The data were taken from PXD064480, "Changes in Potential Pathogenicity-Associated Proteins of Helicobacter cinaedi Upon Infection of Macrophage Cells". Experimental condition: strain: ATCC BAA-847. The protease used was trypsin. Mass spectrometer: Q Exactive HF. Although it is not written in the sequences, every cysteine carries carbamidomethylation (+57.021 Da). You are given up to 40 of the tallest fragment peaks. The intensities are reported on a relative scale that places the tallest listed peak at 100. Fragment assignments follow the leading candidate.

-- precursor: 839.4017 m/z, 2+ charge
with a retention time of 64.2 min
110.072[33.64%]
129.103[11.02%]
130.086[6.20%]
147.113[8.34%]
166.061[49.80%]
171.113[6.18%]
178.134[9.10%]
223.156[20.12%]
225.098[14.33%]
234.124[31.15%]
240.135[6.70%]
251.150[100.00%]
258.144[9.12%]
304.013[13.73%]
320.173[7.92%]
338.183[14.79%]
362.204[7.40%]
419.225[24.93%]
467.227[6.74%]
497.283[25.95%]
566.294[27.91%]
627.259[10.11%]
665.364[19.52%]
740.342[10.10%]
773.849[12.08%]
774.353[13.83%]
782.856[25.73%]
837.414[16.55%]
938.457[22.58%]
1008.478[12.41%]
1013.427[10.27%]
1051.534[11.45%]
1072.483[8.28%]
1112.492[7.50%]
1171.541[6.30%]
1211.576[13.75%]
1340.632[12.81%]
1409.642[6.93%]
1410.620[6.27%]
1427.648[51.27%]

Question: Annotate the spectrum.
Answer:
  147.113 y(1) +K
  362.204 y(3) +SQ
  419.225 y(4) +G
  566.294 y(5) +F
  665.364 y(6) +V
  837.414 y(8) +GD
  938.457 y(9) +T
  1051.534 y(10) +L
  1211.576 y(11) +C
  1340.632 y(12) +E
  1427.648 y(13) +S
  782.856 y(14)^2 +H
  251.150 b(2) +IH
  338.183 b(3) +S
  467.227 b(4) +E
  627.259 b(5) +C
  740.342 b(6) +L
  1013.427 b(9) +TGD
  1112.492 b(10) +V
  129.103 y(1)-18
  130.086 y(1)-17
  258.144 y(2)-17
  1409.642 y(13)-18
  1410.620 y(13)-17
  773.849 y(14)-18^2
  774.353 y(14)-17^2
  320.173 b(3)-18
  223.156 a(2)
  225.098 HS internal
  110.072 Imm-H

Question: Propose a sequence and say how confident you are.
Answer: IHSECLTGDVFGSQK, high, 99%